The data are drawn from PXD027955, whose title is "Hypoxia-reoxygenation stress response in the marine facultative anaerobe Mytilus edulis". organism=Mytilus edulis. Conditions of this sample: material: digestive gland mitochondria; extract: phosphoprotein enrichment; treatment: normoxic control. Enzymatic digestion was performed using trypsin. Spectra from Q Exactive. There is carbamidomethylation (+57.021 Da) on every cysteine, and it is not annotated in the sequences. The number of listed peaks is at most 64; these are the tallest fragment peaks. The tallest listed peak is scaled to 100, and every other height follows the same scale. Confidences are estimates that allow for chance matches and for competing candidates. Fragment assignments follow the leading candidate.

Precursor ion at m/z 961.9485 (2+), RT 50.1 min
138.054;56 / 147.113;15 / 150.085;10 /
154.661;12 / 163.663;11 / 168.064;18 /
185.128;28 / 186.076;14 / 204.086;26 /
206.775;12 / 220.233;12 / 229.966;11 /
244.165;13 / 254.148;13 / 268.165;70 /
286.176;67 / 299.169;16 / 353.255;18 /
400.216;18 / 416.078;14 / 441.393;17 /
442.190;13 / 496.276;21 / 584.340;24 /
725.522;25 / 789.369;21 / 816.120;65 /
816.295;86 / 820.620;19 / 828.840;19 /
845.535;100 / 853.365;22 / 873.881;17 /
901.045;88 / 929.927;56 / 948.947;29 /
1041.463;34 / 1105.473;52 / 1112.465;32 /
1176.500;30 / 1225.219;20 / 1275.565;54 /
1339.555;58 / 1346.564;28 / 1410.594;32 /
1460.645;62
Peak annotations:
147.113 → y_1 +K
853.365 → y_7
1176.500 → y_10 +ADH
1339.555 → y_11 +Y
1410.594 → y_12 +A
185.128 → b_2 +LA
286.176 → b_3 +T
584.340 → b_6 +LNA
789.369 → y_7-CH4SO
1041.463 → y_9-CH4SO
1275.565 → y_11-CH4SO
1460.645 → y_13-CH4SO
268.165 → b_3-H2O
496.276 → b_5-NH3
299.169 → LNA internal
400.216 → ATLN internal
Top hit: LATLNAYADHTEM(ox)QNSK [confident]
Mods: oxidation on M13; Precursor mass error: -0.8 ppm; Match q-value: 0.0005; Protein: Uncharacterized protein (MEDL_41114, A0A8S3TCP7); Measured neutral mass: 1921.882 Da